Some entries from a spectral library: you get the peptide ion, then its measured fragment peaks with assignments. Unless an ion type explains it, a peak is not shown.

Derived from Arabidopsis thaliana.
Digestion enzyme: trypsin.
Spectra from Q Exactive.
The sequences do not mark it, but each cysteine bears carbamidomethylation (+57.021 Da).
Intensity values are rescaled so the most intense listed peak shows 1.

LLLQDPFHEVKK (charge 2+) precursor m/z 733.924
mass:511.2312, relInt:0.109, label:PFHE internal
mass:583.3420, relInt:0.082, label:b5
mass:610.2968, relInt:0.140, label:PFHEV internal
mass:620.8394, relInt:0.436, label:y10(2+)
mass:640.3758, relInt:0.108, label:y5
mass:677.3821, relInt:0.110, label:y11(2+)
mass:884.5053, relInt:1.000, label:y7
mass:999.5248, relInt:0.567, label:y8
mass:1093.5581, relInt:0.266, label:b9
mass:1110.5574, relInt:0.164, label:y9-NH3
mass:1127.5923, relInt:0.313, label:y9
mass:1240.6743, relInt:0.520, label:y10
Confidence in the match: 99%